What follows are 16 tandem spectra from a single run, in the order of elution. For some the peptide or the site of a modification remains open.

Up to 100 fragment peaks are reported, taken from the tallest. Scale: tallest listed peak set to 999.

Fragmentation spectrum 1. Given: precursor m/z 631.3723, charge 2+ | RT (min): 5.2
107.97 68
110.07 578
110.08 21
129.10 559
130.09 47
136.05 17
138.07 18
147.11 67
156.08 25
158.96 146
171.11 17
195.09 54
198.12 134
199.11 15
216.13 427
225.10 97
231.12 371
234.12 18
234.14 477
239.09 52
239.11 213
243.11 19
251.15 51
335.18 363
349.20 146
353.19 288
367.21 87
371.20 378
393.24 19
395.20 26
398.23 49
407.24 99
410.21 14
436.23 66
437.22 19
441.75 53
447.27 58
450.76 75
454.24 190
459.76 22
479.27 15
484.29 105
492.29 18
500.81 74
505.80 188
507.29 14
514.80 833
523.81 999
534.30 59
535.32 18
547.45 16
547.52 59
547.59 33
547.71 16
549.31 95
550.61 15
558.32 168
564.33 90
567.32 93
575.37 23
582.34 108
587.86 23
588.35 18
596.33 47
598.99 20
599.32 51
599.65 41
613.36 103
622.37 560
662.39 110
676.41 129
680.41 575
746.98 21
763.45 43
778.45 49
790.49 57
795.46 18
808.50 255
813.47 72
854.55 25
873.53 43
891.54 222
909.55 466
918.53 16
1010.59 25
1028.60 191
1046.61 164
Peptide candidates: {"SKHTKPVIHSK": "99%"}
What each peak is: 110.07 is imm H, 129.10 is y1-H2O, 130.09 is y1-NH3, 147.11 is y1, 198.12 is b2-H2O, 199.11 is b2-NH3, 216.13 is b2, 225.10 is HS internal, 234.14 is y2, 239.11 is HT internal, 251.15 is IH internal, 335.18 is b3-H2O, 349.20 is KHT-H2O internal, 353.19 is b3, 367.21 is KHT internal, 371.20 is y3, 436.23 is b4-H2O, 437.22 is b4-NH3, 447.27 is PVIH internal, 454.24 is b4, 484.29 is y4, 505.80 is b9-H2O++, 514.80 is b9++, 523.81 is y9++, 534.30 is PVIHS internal, 549.31 is b10-H2O++, 558.32 is b10++, 564.33 is b5-H2O, 582.34 is b5, 587.86 is y10++, 622.37 is precursor-H2O++, 662.39 is y6-H2O, 680.41 is y6, 778.45 is b7, 790.49 is y7-H2O, 808.50 is y7, 873.53 is b8-H2O, 891.54 is b8, 909.55 is y8, 1010.59 is b9-H2O, 1028.60 is b9, 1046.61 is y9

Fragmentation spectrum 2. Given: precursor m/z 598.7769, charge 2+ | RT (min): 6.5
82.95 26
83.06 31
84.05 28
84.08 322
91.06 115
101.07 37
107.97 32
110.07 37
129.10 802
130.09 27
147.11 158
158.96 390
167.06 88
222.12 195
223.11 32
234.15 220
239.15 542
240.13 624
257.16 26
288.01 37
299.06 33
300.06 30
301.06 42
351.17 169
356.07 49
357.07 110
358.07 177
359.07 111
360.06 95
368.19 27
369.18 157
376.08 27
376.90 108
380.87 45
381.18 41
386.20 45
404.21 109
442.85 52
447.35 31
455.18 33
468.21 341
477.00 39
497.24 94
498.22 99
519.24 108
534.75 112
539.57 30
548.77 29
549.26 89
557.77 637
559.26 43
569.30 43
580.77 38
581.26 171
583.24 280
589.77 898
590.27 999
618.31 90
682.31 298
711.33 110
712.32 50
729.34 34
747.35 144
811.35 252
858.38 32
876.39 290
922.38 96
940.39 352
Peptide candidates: {"QKEEVDSM[Oxidation]SK": "99%"}
What each peak is: 84.05 is imm E-H2O, 84.08 is imm K-NH3, 101.07 is a1, 129.10 is y1-H2O, 130.09 is y1-NH3, 147.11 is y1, 234.15 is y2, 239.15 is b2-H2O, 240.13 is b2-NH3, 257.16 is b2, 368.19 is b3-H2O, 369.18 is b3-NH3, 381.18 is y3, 386.20 is b3, 404.21 is y4-CH4SO, 468.21 is y4, 497.24 is b4-H2O, 498.22 is b4-NH3, 519.24 is y5-CH4SO, 534.75 is y9++, 583.24 is y5, 589.77 is precursor-H2O++, 590.27 is precursor-NH3++, 618.31 is y6-CH4SO, 682.31 is y6, 711.33 is b6-H2O, 729.34 is b6, 747.35 is y7-CH4SO, 811.35 is y7, 876.39 is y8-CH4SO, 922.38 is y8-H2O, 940.39 is y8

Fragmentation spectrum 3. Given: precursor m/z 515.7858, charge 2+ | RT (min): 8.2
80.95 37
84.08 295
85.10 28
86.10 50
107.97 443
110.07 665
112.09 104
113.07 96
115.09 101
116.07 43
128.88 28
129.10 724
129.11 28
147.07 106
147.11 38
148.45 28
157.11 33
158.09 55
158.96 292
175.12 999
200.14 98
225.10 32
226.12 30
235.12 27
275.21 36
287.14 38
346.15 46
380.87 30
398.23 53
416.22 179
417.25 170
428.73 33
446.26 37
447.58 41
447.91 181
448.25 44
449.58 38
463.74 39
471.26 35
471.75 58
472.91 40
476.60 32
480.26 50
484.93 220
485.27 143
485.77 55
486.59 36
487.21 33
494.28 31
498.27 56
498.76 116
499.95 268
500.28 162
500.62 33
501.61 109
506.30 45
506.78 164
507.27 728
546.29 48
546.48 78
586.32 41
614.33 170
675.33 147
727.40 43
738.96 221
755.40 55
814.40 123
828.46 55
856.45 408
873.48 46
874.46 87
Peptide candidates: {"AKREELER": "99%"}
What each peak is: 84.08 is imm K-NH3, 86.10 is imm L/I, 112.09 is imm R-NH3, 129.11 is imm R, 157.11 is y1-H2O, 158.09 is y1-NH3, 175.12 is y1, 200.14 is b2, 287.14 is y2-NH3, 416.22 is y6++, 417.25 is y3, 428.73 is b7++, 471.26 is y7-H2O++, 471.75 is y7-NH3++, 480.26 is y7++, 506.78 is precursor-H2O++, 507.27 is precursor-NH3++, 546.29 is y4, 614.33 is b5, 675.33 is y5, 727.40 is b6, 814.40 is y6-NH3, 828.46 is a7, 856.45 is b7

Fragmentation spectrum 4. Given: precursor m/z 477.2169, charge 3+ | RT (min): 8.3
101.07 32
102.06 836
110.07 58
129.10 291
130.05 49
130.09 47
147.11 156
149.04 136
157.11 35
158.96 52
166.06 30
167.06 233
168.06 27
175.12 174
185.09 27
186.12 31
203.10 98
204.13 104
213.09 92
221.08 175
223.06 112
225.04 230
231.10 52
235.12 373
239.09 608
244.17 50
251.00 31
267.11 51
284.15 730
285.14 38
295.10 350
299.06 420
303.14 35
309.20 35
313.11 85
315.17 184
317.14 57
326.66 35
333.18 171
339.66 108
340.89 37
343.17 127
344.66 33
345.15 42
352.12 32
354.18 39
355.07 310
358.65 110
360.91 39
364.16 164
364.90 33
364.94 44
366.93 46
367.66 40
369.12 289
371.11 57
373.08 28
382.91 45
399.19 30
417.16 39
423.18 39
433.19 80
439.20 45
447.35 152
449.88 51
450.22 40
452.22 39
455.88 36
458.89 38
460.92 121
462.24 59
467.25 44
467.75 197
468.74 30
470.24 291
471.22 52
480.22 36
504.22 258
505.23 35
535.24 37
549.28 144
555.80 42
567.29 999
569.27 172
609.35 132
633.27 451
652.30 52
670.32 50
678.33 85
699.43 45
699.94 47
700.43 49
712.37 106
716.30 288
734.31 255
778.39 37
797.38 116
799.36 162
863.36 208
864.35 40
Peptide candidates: {"M[Oxidation]REAETEPHEGK": "99%"}
What each peak is: 102.06 is imm E, 110.07 is imm H, 129.10 is y1-H2O, 130.09 is y1-NH3, 147.11 is y1, 186.12 is y2-H2O, 204.13 is y2, 284.15 is y5++, 315.17 is y3-H2O, 317.14 is b5++, 333.18 is y3, 339.66 is y6-H2O++, 358.65 is b6-H2O++, 364.16 is EPH internal, 367.66 is b6++, 399.19 is y7++, 423.18 is b7-H2O++, 433.19 is b3, 452.22 is y4-H2O, 455.88 is precursor-CH4SO+++, 470.24 is y4, 471.22 is precursor-H2O+++, 504.22 is b4, 549.28 is y5-H2O, 567.29 is y5, 569.27 is b5-CH4SO, 633.27 is b5, 670.32 is b6-CH4SO, 678.33 is y6-H2O, 716.30 is b6-H2O, 734.31 is b6, 797.38 is y7, 799.36 is b7-CH4SO, 863.36 is b7

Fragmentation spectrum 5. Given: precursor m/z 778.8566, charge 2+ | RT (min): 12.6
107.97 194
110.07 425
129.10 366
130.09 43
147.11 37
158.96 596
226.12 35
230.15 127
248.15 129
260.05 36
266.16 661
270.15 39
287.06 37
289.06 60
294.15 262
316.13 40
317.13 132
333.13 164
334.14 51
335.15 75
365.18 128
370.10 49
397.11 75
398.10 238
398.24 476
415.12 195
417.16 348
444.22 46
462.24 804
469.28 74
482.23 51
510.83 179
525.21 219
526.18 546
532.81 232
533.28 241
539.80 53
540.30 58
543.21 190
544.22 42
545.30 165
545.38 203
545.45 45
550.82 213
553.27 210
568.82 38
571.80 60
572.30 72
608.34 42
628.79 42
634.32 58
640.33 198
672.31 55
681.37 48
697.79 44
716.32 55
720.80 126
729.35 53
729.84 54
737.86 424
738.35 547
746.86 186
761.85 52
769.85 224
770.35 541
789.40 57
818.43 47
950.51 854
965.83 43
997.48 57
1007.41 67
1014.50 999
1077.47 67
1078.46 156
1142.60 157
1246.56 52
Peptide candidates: {"QC[Methylthio]HKPQQQAPAM[Oxidation]K": "99%"}
What each peak is: 110.07 is imm H, 129.10 is y1-H2O, 130.09 is y1-NH3, 147.11 is y1, 226.12 is PQ internal, 230.15 is y2-CH4SO, 260.05 is b2-H2O, 266.16 is HK internal, 287.06 is C[Methylthio]H internal, 294.15 is y2, 316.13 is PAM[Oxidation] internal, 365.18 is y3, 397.11 is b3-H2O, 398.10 is b3-NH3, 398.24 is y4-CH4SO, 415.12 is b3, 462.24 is y4, 469.28 is y5-CH4SO, 525.21 is b4-H2O, 526.18 is b4-NH3, 533.28 is y5, 539.80 is y10-CH4SO++, 540.30 is y10-CH4SO++ isotope, 543.21 is b4, 553.27 is PQQQA internal, 571.80 is y10++, 572.30 is y10++ isotope, 608.34 is y11-CH4SO++, 640.33 is y11++, 746.86 is precursor-CH4SO++, 769.85 is precursor-H2O++, 770.35 is precursor-NH3++, 789.40 is y7, 950.51 is y9-CH4SO, 997.48 is y9-NH3, 1007.41 is b8-NH3, 1014.50 is y9, 1077.47 is b9-H2O, 1078.46 is b9-NH3, 1142.60 is y10, 1246.56 is b11-NH3

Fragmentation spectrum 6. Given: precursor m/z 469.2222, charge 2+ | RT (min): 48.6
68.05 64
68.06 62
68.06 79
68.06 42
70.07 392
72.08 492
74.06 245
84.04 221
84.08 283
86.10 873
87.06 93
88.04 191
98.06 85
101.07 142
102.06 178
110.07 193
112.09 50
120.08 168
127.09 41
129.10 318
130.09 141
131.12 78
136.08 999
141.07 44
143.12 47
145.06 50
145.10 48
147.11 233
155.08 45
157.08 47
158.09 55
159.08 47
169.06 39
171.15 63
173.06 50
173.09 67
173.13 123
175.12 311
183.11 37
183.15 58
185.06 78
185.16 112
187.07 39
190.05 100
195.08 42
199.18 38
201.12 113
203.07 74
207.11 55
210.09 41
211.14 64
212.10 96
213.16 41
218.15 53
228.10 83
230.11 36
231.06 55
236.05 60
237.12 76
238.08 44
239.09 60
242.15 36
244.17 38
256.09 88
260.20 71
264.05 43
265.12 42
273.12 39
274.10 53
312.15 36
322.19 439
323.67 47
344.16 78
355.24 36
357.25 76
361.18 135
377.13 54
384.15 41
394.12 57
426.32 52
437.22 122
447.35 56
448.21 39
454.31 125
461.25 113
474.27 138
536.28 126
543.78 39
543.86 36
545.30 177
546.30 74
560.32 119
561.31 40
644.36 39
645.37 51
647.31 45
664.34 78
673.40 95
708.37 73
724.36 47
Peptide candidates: {"DGTQVDFR": "99%"}
What each peak is: 72.08 is imm V, 74.06 is imm T, 84.04 is imm Q-NH3, 88.04 is a1, 101.07 is imm Q, 112.09 is imm R-NH3, 120.08 is imm F, 145.06 is a2, 158.09 is y1-NH3, 173.06 is b2, 175.12 is y1, 256.09 is b3-H2O, 274.10 is b3, 322.19 is y2, 323.67 is y5-H2O++, 384.15 is b4-H2O, 437.22 is y3, 536.28 is y4, 647.31 is y5-NH3, 664.34 is y5

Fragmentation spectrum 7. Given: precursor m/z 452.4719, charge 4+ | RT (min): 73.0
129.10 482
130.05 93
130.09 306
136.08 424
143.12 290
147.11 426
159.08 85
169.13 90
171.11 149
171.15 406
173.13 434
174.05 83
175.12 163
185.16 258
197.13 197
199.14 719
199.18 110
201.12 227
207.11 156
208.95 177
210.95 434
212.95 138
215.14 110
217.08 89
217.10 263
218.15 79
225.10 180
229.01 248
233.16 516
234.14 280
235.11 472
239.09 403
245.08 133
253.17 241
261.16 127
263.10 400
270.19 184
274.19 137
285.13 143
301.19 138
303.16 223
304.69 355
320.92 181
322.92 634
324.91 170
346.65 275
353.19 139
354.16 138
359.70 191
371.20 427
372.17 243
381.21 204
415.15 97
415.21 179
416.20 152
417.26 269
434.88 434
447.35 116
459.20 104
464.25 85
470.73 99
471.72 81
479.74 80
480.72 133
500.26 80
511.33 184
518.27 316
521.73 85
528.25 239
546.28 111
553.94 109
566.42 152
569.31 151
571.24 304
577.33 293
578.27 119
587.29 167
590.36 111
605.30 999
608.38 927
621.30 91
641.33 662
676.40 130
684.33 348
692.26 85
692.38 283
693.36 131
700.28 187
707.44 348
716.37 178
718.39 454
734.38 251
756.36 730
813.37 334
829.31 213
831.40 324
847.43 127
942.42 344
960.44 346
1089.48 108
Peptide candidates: {"FLRPSDDEELSFHSK": "99%"}
What each peak is: 129.10 is y1-H2O, 130.09 is y1-NH3, 147.11 is y1, 233.16 is a2, 234.14 is y2, 261.16 is b2, 303.16 is y5++, 353.19 is y3-H2O, 359.70 is y6++, 371.20 is y3, 372.17 is SFH internal, 415.15 is PSDD internal, 415.21 is y7-H2O++, 416.20 is b7++, 417.26 is b3, 459.20 is SFHS internal, 471.72 is b8-H2O++, 479.74 is y8-H2O++, 480.72 is b8++, 500.26 is y4-H2O, 518.27 is y4, 553.94 is y14+++, 587.29 is y5-H2O, 605.30 is y5, 716.37 is b6, 718.39 is y6, 831.40 is b7, 847.43 is y7, 960.44 is b8, 1089.48 is b9

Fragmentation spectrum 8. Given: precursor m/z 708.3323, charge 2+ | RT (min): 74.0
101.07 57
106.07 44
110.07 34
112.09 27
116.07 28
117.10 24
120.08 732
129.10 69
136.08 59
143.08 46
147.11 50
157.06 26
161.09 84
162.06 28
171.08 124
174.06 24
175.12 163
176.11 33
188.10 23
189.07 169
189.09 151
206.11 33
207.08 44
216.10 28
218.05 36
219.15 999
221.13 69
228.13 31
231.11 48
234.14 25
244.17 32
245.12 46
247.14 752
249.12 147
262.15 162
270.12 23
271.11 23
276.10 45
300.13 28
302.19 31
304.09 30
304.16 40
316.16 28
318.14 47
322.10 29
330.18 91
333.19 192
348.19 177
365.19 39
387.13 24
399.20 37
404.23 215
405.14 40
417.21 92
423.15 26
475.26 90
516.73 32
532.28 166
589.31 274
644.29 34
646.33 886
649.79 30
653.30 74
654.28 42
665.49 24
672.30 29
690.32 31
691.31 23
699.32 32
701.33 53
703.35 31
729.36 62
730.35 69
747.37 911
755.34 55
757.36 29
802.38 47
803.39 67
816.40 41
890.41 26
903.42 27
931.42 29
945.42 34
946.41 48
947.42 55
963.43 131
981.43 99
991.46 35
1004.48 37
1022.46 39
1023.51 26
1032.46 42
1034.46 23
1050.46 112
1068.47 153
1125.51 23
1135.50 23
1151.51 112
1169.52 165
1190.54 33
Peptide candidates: unknown

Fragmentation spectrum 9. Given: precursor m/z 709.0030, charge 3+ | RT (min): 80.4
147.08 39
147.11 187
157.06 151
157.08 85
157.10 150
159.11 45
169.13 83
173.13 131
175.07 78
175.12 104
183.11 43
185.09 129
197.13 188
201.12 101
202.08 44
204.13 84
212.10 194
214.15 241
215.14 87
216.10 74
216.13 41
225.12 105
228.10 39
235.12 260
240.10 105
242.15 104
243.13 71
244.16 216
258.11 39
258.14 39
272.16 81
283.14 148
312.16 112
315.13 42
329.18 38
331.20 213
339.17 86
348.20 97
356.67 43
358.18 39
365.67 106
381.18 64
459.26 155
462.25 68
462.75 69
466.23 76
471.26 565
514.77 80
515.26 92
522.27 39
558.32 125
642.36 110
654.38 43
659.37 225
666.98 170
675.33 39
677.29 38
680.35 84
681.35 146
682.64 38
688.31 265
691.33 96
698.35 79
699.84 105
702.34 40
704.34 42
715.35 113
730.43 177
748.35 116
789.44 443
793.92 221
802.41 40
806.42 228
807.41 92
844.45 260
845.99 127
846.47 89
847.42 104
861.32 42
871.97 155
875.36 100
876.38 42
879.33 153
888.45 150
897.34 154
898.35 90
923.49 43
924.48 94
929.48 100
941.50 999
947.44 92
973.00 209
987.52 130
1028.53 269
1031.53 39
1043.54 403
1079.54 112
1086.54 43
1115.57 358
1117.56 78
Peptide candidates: {"QISSSSTGC[Methylthio]LSSPNATVQSPK": "99%"}
What each peak is: 147.08 is SS-CO internal, 147.11 is y1, 157.06 is SS-H2O internal, 157.10 is y3-H2O++, 173.13 is IS-CO internal, 175.07 is SS internal, 183.11 is IS-H2O internal, 185.09 is SP internal, 201.12 is IS internal, 212.10 is PN internal, 214.15 is a2, 216.10 is QS internal, 225.12 is b2-NH3, 242.15 is b2, 244.16 is y2, 272.16 is ATV internal, 283.14 is PNA internal, 312.16 is b3-NH3, 329.18 is b3, 331.20 is y3, 459.26 is y4, 462.25 is y9-H2O++, 462.75 is y9-NH3++, 471.26 is y9++, 514.77 is y10++, 558.32 is y5, 659.37 is y6, 691.33 is b7, 748.35 is b8, 844.45 is y8, 879.33 is b9-H2O, 897.34 is b9, 923.49 is y9-H2O, 924.48 is y9-NH3, 941.50 is y9, 1028.53 is y10, 1115.57 is y11

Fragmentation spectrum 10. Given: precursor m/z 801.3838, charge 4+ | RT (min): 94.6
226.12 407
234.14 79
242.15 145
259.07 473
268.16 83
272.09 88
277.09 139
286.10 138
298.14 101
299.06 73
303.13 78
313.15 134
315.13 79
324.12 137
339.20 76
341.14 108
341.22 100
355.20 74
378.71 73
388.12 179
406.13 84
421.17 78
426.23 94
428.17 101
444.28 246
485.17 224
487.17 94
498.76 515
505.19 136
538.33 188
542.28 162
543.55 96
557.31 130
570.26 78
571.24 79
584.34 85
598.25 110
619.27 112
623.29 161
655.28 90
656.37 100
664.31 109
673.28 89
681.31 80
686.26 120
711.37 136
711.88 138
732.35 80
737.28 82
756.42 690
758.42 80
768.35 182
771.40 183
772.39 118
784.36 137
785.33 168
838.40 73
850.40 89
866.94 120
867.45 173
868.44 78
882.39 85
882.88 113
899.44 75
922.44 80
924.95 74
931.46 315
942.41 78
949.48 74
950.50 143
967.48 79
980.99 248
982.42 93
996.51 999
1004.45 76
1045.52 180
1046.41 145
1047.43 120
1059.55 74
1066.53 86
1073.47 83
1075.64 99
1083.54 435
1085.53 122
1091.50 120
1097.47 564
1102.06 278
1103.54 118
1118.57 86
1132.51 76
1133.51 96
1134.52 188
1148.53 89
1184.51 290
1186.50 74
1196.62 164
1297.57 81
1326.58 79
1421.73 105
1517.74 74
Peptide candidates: unknown

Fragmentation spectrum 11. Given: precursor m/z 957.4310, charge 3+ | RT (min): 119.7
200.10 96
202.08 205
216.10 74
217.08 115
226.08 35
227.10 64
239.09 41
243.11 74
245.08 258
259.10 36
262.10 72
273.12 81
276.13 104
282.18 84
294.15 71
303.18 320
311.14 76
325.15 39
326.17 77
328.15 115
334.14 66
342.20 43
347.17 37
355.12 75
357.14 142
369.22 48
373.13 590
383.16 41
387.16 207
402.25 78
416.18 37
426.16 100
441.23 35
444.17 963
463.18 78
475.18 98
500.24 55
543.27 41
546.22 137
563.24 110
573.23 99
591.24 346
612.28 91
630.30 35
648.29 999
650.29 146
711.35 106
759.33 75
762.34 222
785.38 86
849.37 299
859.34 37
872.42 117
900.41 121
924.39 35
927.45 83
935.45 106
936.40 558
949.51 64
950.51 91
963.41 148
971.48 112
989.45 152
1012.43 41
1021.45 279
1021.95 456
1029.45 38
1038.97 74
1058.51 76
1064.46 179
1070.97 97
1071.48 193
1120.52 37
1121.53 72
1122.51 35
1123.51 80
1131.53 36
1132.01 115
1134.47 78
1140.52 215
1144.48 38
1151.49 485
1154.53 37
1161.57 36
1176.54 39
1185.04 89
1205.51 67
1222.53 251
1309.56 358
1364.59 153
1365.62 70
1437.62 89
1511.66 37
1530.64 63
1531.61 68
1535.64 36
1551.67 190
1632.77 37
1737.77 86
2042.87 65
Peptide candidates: {"DEQAFPALSSSSVNQSASQSSNPC[Methylthio]VQR": "99%"}
What each peak is: 200.10 is QA internal, 202.08 is SN internal, 216.10 is QS internal, 217.08 is a2, 243.11 is NQ internal, 245.08 is b2, 262.10 is SSS internal, 282.18 is PAL internal, 303.18 is y2, 347.17 is QAF internal, 355.12 is b3-H2O, 373.13 is b3, 402.25 is y3, 416.18 is y7-H2O++, 426.16 is b4-H2O, 444.17 is b4, 543.27 is PALSSS internal, 563.24 is a5, 573.23 is b5-H2O, 591.24 is b5, 648.29 is y5, 759.33 is b7, 762.34 is y6, 849.37 is y7, 936.40 is y8, 1029.45 is b10-NH3, 1064.46 is y9, 1131.53 is y22-H2O++, 1132.01 is y22-NH3++, 1134.47 is y10-NH3, 1140.52 is y22++, 1151.49 is y10, 1205.51 is y11-NH3, 1222.53 is y11, 1309.56 is y12, 1437.62 is y13, 1551.67 is y14, 1737.77 is y16

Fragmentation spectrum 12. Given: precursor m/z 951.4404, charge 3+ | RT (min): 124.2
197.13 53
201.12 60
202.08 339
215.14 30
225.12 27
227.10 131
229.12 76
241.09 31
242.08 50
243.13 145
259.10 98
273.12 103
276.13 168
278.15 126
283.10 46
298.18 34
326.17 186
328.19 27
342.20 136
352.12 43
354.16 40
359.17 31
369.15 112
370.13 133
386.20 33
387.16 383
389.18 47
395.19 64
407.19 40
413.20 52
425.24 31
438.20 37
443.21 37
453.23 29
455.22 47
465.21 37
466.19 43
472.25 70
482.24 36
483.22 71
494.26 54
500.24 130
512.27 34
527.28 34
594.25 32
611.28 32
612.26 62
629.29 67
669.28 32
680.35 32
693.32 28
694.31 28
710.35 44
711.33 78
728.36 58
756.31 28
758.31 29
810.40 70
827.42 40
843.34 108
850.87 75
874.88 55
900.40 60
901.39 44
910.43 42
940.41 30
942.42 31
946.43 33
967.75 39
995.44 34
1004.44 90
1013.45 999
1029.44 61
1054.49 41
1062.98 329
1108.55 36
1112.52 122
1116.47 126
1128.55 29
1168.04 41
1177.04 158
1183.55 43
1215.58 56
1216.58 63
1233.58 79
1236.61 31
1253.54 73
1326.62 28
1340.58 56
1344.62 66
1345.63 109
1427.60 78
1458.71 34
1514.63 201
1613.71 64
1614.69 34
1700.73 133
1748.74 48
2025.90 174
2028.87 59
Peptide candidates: {"NSGQIEVVPEVSVSSSHSSVSSC[Methylthio]LEMK": "99%"}
What each peak is: 197.13 is VP internal, 201.12 is EV-CO internal, 202.08 is b2, 215.14 is IE-CO internal, 225.12 is IE-H2O internal, 227.10 is PE internal, 229.12 is EV internal, 241.09 is b3-H2O, 242.08 is b3-NH3, 243.13 is IE internal, 259.10 is b3, 273.12 is SGQ internal, 278.15 is y2, 326.17 is VPE internal, 328.19 is EVV internal, 342.20 is IEV internal, 359.17 is a4, 369.15 is b4-H2O, 370.13 is b4-NH3, 386.20 is SGQI internal, 387.16 is b4, 389.18 is y3-H2O, 407.19 is y3, 413.20 is PEVS internal, 425.24 is EVVP internal, 472.25 is a5, 482.24 is b5-H2O, 483.22 is b5-NH3, 500.24 is b5, 512.27 is PEVSV internal, 611.28 is b6-H2O, 612.26 is b6-NH3, 629.29 is b6, 669.28 is y5, 710.35 is b7-H2O, 711.33 is b7-NH3, 728.36 is b7, 756.31 is y6, 810.40 is b8-NH3, 827.42 is b8, 843.34 is y7, 850.87 is y16++, 900.40 is y17++, 942.42 is y8, 1004.44 is y19-H2O++, 1013.45 is y19++, 1029.44 is y9, 1062.98 is y20++, 1112.52 is y21++, 1116.47 is y10, 1168.04 is y22-H2O++, 1177.04 is y22++, 1233.58 is y23++, 1253.54 is y11, 1340.58 is y12, 1427.60 is y13, 1514.63 is y14, 1613.71 is y15, 1700.73 is y16, 2025.90 is y19

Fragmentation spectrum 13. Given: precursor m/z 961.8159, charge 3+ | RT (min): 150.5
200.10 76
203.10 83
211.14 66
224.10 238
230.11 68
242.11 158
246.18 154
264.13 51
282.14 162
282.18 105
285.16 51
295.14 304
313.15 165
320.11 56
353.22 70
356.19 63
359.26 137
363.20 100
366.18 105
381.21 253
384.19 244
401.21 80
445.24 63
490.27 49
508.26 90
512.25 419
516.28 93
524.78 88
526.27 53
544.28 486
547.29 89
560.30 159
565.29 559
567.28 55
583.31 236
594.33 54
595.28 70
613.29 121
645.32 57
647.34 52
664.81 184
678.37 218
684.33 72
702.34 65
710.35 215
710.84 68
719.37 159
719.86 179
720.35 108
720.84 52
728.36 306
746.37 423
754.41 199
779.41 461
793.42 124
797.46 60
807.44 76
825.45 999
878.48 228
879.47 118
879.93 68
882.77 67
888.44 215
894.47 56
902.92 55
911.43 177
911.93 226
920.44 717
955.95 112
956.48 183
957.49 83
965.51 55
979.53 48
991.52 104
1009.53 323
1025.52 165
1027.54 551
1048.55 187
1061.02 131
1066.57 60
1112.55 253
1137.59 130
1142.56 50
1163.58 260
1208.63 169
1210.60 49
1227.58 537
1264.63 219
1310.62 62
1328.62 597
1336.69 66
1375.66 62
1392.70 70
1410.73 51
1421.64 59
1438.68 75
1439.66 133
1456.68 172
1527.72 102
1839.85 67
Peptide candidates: unidentified

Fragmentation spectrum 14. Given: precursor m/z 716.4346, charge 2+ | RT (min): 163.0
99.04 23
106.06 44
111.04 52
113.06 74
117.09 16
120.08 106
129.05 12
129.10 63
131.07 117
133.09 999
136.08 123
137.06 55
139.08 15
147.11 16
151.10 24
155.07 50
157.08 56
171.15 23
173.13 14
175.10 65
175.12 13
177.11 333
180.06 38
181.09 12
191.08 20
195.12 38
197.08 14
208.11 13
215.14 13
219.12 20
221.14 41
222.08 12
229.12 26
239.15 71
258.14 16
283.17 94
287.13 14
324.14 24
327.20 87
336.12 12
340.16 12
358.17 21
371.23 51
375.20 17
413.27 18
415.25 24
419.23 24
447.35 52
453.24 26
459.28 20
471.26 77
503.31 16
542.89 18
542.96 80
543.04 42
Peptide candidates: unidentified

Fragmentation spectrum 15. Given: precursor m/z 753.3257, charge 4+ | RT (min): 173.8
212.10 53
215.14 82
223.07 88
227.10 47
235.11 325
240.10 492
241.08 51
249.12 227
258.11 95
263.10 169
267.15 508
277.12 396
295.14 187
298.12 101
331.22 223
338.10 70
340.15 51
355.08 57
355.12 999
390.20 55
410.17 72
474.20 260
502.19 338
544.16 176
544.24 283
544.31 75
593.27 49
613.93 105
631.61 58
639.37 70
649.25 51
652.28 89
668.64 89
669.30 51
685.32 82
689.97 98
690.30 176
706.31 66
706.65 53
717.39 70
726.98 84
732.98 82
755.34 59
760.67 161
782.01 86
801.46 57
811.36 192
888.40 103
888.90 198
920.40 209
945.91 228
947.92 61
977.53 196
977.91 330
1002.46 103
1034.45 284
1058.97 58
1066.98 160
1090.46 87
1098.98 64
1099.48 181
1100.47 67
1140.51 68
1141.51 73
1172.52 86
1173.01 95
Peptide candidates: {"EQDFFFELDAM[Oxidation]DHLQSFIADC[Methylthio]DRR": "90%"}
What each peak is: 235.11 is SF internal, 240.10 is b2-H2O, 241.08 is b2-NH3, 249.12 is FE-CO internal, 258.11 is b2, 263.10 is DF internal, 267.15 is FF-CO internal, 277.12 is FE internal, 295.14 is FF internal, 298.12 is y4++, 331.22 is y2, 355.12 is b3-H2O, 390.20 is FEL internal, 410.17 is DFF internal, 502.19 is b4-H2O, 613.93 is y15+++, 649.25 is b5-H2O, 652.28 is y16+++, 685.32 is y11++, 689.97 is y17+++, 690.30 is y17+++ isotope, 732.98 is y18+++, 782.01 is y19+++, 811.36 is y13++, 888.40 is y15-CH4SO++, 888.90 is y15-CH4SO++ isotope, 920.40 is y15++, 945.91 is y16-CH4SO++, 977.91 is y16++, 1034.45 is y17++, 1058.97 is b17++, 1066.98 is y18-CH4SO++, 1090.46 is y18-NH3++, 1098.98 is y18++, 1140.51 is y19-CH4SO++, 1172.52 is y19++

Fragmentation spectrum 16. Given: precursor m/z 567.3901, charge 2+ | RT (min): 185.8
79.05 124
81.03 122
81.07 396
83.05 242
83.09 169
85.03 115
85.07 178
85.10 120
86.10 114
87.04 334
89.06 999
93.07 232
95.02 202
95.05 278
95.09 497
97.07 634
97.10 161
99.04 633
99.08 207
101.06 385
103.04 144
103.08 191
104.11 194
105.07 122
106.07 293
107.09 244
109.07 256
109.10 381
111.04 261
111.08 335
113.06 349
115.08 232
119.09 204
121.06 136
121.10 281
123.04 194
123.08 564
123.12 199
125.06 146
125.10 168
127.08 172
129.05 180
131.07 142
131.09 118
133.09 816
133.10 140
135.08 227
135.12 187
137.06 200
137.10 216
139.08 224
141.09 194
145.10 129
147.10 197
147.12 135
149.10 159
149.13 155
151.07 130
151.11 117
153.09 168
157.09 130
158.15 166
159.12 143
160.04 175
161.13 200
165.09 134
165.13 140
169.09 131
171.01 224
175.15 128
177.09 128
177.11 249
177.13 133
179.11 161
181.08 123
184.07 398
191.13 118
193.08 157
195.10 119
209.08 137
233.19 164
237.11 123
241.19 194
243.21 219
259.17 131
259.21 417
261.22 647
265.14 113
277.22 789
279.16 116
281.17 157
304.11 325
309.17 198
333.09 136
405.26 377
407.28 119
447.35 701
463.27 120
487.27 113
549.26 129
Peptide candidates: no reliable match

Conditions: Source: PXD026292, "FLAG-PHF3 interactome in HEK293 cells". The sample was obtained from Homo sapiens. Recorded for this sample: strain: HEK293T; material: cells (anti-FLAG immunoprecipitate); time: 48 h after transfection. enzyme=trypsin. The spectra come from Q Exactive, and fragmentation was by HCD.